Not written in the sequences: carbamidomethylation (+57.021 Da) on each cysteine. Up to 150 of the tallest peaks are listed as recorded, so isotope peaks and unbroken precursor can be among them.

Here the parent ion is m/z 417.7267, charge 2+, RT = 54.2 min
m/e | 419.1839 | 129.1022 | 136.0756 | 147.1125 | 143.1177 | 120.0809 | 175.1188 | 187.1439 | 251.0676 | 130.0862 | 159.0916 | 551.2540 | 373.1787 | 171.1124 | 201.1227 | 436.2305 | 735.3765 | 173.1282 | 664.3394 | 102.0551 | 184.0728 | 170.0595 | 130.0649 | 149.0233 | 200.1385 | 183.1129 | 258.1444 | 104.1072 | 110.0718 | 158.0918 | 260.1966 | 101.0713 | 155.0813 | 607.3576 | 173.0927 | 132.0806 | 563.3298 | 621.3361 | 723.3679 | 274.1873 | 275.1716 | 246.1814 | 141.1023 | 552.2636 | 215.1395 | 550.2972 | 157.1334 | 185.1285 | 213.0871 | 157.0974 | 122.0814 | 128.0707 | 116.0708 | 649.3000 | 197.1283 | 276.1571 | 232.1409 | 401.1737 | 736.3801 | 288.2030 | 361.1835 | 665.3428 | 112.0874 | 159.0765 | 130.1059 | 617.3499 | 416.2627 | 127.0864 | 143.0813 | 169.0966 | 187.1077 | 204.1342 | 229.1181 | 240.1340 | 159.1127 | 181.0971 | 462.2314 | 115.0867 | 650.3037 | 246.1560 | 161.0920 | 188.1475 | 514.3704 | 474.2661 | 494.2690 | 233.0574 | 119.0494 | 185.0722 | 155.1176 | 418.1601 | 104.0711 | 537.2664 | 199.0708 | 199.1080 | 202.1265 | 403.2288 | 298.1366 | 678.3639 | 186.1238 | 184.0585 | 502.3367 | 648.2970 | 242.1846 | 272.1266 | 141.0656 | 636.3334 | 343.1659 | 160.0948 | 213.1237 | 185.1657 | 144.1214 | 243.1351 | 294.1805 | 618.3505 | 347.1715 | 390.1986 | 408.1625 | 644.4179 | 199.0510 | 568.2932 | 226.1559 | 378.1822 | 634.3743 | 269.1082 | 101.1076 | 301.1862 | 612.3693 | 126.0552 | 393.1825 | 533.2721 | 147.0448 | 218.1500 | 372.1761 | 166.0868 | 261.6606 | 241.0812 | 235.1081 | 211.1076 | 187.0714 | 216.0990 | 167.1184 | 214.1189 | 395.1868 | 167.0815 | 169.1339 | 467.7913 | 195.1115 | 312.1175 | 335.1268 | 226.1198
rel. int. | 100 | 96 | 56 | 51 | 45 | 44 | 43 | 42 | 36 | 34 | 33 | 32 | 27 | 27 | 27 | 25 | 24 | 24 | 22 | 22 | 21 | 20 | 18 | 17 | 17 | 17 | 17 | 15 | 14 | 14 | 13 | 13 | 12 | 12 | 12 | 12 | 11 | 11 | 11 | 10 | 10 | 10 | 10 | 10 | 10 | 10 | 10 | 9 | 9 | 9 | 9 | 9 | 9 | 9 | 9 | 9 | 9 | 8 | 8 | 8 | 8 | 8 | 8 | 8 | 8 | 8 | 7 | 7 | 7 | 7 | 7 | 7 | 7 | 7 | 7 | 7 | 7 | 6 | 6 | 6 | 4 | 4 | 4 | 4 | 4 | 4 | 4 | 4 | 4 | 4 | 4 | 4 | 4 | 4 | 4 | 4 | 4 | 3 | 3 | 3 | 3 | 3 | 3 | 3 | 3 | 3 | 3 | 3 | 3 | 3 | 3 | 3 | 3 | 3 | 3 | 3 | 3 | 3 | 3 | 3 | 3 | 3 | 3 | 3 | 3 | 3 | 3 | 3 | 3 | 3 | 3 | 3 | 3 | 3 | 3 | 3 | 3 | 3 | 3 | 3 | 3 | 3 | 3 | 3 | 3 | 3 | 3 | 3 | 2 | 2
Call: VNFLEGR - very likely, 90%
Molecular formula: C37H59N11O11
Error: -0.8 ppm
Bond coverage: 6 of 6
Neutral mass: 833.439 Da
Order not fixed by the main ion series: none
Assigned peaks:
120.0809	imm(F)
175.1188	y1
735.3765	y6
102.0551	imm(E)
158.0918	y1-17
621.3361	y5
232.1409	y2
736.3801	y6 isotope
361.1835	b3
112.0874	imm(R-17)
474.2661	b4
186.1238	a2
343.1659	y3-18
214.1189	b2

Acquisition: The sample was sourced from Chlorella vulgaris. Sample conditions: material: whole cells; treatment: spark discharge; extract: pellet; time: directly processed. The digestion used trypsin. The measurements used Q Exactive as the mass spectrometer and HCD for fragmentation.